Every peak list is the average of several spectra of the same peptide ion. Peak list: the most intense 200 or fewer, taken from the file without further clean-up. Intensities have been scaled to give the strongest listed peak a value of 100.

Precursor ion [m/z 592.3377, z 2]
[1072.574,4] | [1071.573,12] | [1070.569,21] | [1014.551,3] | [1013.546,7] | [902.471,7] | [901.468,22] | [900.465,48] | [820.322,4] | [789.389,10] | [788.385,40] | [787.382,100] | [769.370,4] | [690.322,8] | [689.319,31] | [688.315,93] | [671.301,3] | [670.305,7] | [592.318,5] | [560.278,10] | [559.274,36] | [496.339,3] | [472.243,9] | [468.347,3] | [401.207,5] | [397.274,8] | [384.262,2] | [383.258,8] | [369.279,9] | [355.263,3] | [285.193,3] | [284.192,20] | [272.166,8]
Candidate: IGLLVESAEPR (confident, 99%)
Formula: C52H90N14O17 | Matched intensity: 98% | Order not fixed by the main ion series: P10-R11
Fragment ions:
272.17 y_2
401.21 y_3
472.24 y_4
559.27 y_5
688.32 y_6
787.38 y_7
900.47 y_8
1013.55 y_9
1070.57 y_10
284.19 b_3
397.27 b_4
496.34 b_5
670.31 y_6-18
769.37 y_7-18
369.28 a_4
468.35 a_5
383.26 int(GLLV)
285.19 b_3 isotope
384.26 int(GLLV) isotope
560.28 y_5 isotope
671.30 y_6-18 isotope
689.32 y_6 isotope
690.32 y_6 2nd isotope
788.39 y_7 isotope
789.39 y_7 2nd isotope
901.47 y_8 isotope
902.47 y_8 2nd isotope
1014.55 y_9 isotope
1071.57 y_10 isotope
1072.57 y_10 2nd isotope

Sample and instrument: Taxon: Zea mays. Fragmentation method: CID.